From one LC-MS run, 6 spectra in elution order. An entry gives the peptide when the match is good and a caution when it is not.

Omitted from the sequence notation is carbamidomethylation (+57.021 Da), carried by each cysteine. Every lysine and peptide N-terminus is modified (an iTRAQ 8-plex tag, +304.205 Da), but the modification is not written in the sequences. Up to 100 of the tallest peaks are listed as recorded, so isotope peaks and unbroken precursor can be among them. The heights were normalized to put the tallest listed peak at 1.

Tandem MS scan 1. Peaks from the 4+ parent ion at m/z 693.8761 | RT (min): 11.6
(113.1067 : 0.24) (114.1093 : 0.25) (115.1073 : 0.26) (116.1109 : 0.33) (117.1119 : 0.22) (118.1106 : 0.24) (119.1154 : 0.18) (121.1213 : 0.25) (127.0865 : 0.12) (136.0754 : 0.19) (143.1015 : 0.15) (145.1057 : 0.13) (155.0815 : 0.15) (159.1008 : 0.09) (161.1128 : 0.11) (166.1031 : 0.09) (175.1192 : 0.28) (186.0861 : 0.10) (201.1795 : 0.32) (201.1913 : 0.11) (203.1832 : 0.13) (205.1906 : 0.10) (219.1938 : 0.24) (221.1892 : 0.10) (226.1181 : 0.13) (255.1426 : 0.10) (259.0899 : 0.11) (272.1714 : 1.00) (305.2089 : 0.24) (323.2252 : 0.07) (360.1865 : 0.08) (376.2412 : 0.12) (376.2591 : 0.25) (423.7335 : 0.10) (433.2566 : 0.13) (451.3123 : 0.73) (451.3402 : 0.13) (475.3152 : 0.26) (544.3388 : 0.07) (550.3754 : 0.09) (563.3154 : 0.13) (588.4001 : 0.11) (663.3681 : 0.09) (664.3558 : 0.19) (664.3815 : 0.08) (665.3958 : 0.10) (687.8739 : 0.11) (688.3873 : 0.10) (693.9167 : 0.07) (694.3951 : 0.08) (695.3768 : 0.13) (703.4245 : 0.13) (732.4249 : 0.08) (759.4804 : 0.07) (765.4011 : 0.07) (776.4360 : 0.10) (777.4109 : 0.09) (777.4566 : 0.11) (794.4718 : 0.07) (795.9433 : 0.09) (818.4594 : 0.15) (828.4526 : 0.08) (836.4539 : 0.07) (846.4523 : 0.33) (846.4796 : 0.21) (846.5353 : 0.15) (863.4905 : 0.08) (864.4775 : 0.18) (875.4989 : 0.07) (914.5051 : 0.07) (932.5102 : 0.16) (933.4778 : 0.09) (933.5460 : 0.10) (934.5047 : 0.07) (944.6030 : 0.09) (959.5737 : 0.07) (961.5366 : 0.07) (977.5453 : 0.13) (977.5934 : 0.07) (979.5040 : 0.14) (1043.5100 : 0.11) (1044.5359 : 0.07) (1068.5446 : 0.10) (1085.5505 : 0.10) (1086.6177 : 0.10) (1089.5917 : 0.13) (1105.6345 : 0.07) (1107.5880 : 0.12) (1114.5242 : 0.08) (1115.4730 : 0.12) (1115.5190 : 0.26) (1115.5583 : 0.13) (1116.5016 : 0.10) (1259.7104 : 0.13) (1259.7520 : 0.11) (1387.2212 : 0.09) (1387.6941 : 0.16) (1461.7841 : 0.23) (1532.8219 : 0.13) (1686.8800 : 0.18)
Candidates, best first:
#1 AVLDDGGPGPGASN(deam)GDAAVAARPK (confidence 85%)
#2 none of these (confidence 15%)
Peak assignments:
451.3123 → y1
116.1109 → reporter
115.1073 → reporter
475.3152 → b2
121.1213 → reporter
114.1093 → reporter
113.1067 → reporter
118.1106 → reporter
305.2089 → intact tag
1461.7841 → y12
117.1119 → reporter
1686.8800 → y15
119.1154 → reporter
932.5102 → b7
846.5353 → y5
818.4594 → b5
226.1181 → internal-PGA
1532.8219 → y13
703.4245 → b4
376.2412 → b1
687.8739 → y11^2
588.4001 → b3
1259.7520 → y10
1068.5446 → b9-H2O
914.5051 → b7-H2O
544.3388 → y8^2

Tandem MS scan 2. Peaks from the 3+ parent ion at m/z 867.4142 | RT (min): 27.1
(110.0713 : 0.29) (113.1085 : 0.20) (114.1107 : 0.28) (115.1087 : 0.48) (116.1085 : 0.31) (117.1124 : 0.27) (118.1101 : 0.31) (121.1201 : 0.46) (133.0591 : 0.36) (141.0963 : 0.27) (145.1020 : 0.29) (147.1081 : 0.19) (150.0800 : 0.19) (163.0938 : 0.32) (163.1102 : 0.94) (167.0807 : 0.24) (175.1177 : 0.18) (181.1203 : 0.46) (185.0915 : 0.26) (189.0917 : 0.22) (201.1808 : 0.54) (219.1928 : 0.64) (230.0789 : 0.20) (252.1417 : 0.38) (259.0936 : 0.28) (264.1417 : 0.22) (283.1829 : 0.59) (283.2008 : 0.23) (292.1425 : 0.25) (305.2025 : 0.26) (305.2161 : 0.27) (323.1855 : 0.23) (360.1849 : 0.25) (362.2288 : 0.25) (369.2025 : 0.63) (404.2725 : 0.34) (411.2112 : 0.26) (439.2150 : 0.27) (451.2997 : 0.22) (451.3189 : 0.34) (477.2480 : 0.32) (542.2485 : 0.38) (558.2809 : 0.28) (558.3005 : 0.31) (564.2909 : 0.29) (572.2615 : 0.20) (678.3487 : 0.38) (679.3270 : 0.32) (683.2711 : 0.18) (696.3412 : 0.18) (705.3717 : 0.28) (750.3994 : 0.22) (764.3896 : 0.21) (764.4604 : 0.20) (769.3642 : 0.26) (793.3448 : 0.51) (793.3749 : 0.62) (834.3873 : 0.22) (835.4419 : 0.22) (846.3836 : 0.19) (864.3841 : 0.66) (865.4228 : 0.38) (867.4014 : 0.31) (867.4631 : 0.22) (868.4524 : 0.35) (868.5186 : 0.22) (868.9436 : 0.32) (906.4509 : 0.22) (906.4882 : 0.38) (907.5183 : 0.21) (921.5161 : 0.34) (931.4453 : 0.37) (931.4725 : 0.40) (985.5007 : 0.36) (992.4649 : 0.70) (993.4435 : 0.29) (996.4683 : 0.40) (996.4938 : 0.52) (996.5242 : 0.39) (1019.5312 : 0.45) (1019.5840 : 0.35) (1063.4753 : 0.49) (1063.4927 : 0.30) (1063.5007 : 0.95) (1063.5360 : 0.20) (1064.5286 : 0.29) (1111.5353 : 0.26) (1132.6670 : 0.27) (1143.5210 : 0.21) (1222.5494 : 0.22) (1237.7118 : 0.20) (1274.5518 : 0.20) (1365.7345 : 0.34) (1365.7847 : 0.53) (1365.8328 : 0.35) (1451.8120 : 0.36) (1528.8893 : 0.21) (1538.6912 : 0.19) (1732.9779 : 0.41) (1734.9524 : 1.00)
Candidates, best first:
#1 GN(deam)SN(deam)NAQAPSIEDPGHFPTLGGN (confidence 75%)
#2 GN(deam)SNN(deam)AQAPSIEDPGHFPTLGGN (confidence 20%)
Peak assignments (first sequence):
992.4649 → b7
864.3841 → b6
793.3749 → b5
996.4938 → y10
115.1087 → reporter
121.1201 → reporter
133.0591 → y1
679.3270 → b4
867.4014 → precursor^3
116.1085 → reporter
118.1101 → reporter
1063.4927 → b8
564.2909 → b3
110.0713 → imm(H)
114.1107 → reporter
558.2809 → y6
117.1124 → reporter
1111.5353 → y11
769.3642 → y15^2
360.1849 → y4
362.2288 → b1
1222.5494 → y12-H2O
1143.5210 → b9-NH3
230.0789 → y3-NH3
113.1085 → reporter
846.3836 → b6-H2O

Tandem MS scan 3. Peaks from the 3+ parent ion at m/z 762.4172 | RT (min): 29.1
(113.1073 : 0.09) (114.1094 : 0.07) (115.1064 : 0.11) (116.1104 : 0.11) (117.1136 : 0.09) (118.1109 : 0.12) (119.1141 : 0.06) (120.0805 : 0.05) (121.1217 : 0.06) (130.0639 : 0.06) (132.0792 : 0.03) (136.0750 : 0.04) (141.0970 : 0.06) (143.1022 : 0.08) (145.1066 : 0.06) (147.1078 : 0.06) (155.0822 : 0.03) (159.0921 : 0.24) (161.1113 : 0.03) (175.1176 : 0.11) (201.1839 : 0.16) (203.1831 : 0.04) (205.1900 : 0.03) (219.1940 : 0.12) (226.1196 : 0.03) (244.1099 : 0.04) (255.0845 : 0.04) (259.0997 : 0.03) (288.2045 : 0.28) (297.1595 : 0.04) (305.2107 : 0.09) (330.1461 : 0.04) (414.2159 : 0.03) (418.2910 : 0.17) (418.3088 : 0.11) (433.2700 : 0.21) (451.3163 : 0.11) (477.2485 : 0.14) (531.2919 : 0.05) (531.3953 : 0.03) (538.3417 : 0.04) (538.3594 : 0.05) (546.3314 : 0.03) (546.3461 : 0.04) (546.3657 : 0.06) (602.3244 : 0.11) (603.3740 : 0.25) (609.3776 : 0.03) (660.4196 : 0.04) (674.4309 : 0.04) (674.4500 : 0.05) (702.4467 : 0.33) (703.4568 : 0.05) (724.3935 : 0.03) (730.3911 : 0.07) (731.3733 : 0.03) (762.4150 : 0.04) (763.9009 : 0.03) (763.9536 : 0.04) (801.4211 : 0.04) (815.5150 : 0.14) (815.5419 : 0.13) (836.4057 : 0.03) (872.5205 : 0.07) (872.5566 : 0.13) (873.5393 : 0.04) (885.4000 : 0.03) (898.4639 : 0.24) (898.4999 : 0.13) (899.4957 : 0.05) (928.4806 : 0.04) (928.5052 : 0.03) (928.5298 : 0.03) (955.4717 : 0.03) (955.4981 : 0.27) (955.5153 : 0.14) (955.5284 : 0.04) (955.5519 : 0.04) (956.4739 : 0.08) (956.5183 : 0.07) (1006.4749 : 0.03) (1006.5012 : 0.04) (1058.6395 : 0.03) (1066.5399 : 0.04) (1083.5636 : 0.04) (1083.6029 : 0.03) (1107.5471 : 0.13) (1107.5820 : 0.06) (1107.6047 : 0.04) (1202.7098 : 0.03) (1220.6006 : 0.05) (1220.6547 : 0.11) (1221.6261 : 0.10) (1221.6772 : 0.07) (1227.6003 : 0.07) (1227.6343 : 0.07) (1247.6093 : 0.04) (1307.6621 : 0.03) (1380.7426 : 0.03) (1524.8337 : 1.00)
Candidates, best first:
#1 QIGVIGWGSQGPAQAQN(deam)LR (confidence 95%)
#2 QIGVIGWGSQGPAQAQ(deam)NLR (confidence 5%)
Peak assignments (first sequence):
702.4467 → b4
288.2045 → y2
955.4981 → y9
603.3740 → b3
898.4639 → y8
159.0921 → imm(W)
433.2700 → b1
872.5566 → b6
815.5419 → b5
118.1109 → reporter
116.1104 → reporter
115.1064 → reporter
602.3244 → y5
175.1176 → y1
113.1073 → reporter
117.1136 → reporter
305.2107 → intact tag
114.1094 → reporter
1227.6003 → y12
730.3911 → y6
119.1141 → reporter
121.1217 → reporter
674.4500 → a4
531.2919 → y4
1066.5399 → y10-NH3
801.4211 → y7
546.3461 → b2
762.4150 → precursor^3
1083.5636 → y10
1202.7098 → b9
226.1196 → internal-GPA
1058.6395 → b7
414.2159 → internal-IGWG

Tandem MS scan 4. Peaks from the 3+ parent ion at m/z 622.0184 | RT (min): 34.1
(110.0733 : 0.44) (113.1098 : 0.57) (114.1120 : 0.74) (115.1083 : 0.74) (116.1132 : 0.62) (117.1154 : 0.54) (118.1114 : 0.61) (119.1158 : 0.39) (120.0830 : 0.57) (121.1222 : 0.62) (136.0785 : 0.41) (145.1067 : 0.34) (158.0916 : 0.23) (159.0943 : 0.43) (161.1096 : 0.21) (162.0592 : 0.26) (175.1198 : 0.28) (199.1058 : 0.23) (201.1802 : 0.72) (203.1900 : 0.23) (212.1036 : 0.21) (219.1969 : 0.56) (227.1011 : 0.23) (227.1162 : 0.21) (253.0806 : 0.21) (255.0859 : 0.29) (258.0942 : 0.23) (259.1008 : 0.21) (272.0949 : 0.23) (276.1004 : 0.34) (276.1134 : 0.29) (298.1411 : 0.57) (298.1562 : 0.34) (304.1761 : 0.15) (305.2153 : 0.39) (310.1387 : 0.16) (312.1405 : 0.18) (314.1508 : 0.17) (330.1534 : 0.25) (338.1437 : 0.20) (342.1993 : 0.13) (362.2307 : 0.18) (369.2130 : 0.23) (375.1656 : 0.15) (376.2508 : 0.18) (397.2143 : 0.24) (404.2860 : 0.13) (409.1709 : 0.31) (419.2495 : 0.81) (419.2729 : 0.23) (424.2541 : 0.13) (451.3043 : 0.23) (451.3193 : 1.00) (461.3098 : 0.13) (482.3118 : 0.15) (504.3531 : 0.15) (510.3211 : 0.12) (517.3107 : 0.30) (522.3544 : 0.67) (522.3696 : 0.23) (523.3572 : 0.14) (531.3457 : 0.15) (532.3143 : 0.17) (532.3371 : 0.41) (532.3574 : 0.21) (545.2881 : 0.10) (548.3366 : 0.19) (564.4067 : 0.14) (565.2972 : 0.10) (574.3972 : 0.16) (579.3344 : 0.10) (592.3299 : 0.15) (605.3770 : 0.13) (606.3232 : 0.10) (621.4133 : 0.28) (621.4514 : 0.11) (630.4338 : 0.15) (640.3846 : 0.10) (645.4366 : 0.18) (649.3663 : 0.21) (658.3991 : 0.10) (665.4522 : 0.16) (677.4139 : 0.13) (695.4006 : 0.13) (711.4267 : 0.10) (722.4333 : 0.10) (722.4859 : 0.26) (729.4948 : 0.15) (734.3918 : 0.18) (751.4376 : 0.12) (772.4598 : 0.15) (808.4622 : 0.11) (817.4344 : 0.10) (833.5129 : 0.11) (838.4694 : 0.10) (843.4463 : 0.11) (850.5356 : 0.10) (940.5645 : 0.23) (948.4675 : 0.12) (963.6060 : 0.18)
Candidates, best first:
#1 GGLLVFEYNDK as its M+1 isotope (confidence 95%)
Peak assignments:
451.3193 → y1
419.2495 → b2
114.1120 → reporter
115.1083 → reporter
116.1132 → reporter
121.1222 → reporter
118.1114 → reporter
113.1098 → reporter
117.1154 → reporter
136.0785 → imm(Y)
532.3371 → b3
119.1158 → reporter
548.3366 → y2-H2O
362.2307 → b1
645.4366 → b4
504.3531 → a3
843.4463 → y4

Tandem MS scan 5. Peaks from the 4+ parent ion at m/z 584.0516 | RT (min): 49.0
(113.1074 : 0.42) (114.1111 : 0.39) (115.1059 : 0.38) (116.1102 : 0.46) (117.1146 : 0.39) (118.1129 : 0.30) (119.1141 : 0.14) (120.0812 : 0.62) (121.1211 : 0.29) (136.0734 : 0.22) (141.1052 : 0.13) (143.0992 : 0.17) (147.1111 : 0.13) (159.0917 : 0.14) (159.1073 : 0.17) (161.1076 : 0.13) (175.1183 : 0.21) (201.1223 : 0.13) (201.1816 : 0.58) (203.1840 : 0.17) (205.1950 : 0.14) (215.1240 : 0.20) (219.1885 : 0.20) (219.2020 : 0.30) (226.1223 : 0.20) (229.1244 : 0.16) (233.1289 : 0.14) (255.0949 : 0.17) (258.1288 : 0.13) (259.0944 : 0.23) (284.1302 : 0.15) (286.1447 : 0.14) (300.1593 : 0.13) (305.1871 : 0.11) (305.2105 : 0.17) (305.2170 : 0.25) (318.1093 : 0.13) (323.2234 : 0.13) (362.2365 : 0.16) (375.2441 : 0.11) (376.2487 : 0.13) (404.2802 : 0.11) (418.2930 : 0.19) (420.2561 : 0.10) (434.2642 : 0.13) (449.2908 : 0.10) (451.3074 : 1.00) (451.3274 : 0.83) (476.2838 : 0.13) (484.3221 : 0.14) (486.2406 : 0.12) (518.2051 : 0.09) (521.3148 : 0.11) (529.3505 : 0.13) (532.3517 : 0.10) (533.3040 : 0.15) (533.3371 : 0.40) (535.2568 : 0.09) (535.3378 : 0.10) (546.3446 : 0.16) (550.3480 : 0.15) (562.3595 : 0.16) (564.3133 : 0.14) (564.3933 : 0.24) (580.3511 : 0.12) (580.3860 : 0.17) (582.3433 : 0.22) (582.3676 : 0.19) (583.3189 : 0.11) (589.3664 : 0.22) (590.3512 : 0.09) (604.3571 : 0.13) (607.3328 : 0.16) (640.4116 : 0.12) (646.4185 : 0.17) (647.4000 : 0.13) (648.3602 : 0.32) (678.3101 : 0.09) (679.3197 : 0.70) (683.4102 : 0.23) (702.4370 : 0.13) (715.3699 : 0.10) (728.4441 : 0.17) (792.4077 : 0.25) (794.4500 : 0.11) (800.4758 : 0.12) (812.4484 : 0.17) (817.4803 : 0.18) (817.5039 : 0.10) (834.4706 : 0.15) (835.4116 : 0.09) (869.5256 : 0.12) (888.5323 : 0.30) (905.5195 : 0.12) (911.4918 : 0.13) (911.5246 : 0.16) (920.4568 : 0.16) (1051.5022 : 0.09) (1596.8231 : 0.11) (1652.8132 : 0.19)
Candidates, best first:
#1 GSN(deam)DIAGMEEIVETMK (confidence 85%)
#2 none of these (confidence 15%)
Peak assignments:
451.3274 → y1
679.3197 → b4
116.1102 → reporter
113.1074 → reporter
114.1111 → reporter
117.1146 → reporter
115.1059 → reporter
118.1129 → reporter
121.1211 → reporter
792.4077 → b5
683.4102 → y3
582.3676 → y2
812.4484 → y4
362.2365 → b1
920.4568 → b7
911.5246 → y5
119.1141 → reporter
794.4500 → y4-H2O
1051.5022 → b8

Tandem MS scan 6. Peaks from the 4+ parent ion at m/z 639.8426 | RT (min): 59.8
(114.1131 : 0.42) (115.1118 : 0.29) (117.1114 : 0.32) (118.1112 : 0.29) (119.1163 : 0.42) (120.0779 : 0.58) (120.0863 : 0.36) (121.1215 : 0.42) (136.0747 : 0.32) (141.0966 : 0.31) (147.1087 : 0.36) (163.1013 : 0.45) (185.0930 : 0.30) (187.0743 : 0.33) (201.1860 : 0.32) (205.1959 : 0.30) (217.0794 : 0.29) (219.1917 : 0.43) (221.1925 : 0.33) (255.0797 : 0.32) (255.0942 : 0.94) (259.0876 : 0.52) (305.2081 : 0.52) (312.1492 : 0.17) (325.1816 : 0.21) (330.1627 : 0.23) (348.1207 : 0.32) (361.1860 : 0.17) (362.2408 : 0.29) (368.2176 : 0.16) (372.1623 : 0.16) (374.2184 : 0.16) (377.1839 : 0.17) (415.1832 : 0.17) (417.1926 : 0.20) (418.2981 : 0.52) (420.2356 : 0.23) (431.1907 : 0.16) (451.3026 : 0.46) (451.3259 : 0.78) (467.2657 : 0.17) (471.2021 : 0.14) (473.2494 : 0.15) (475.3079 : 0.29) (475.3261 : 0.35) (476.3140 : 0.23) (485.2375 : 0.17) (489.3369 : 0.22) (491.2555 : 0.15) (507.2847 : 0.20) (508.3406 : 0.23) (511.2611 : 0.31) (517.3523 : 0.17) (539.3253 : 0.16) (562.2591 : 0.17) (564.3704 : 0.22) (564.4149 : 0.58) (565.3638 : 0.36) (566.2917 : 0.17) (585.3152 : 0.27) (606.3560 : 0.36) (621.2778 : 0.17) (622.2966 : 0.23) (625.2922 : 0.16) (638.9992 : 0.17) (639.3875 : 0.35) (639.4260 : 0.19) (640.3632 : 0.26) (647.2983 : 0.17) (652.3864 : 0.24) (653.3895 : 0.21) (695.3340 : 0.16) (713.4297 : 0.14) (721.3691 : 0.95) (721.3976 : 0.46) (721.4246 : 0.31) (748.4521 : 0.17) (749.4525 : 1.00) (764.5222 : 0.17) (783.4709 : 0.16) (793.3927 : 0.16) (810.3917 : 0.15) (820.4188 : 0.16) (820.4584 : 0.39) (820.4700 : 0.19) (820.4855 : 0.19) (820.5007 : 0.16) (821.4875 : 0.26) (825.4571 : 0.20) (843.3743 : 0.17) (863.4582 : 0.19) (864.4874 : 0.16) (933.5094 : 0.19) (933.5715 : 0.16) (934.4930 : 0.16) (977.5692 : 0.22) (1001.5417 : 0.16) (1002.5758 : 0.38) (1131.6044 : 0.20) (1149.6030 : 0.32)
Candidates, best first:
#1 GIMDVLSEMLN(deam)ALDPSNK (confidence 70%)
#2 GIMDVLSEMLNALDPSNK as its M+1 isotope (confidence 20%)
Peak assignments (first sequence):
749.4525 → y4
451.3259 → y1
721.3976 → b4
114.1131 → reporter
121.1215 → reporter
119.1163 → reporter
820.4584 → b5
1002.5758 → b7-H2O
565.3638 → y2
606.3560 → b3
475.3261 → b2
117.1114 → reporter
1149.6030 → b8
115.1118 → reporter
362.2408 → b1
118.1112 → reporter
652.3864 → y3
977.5692 → y6
1131.6044 → b8-H2O
864.4874 → y5

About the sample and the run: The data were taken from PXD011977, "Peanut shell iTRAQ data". The sample comes from Arachis hypogaea. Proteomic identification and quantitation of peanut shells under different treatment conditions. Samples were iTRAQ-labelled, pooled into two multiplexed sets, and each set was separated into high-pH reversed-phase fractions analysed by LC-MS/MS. Sample conditions: run type: fraction series; material: shell; extract: high-pH reversed-phase peptide fraction; itraq channels: mixed treatment conditions. Proteolysis: trypsin. Mass spectrometer used: TripleTOF 5600.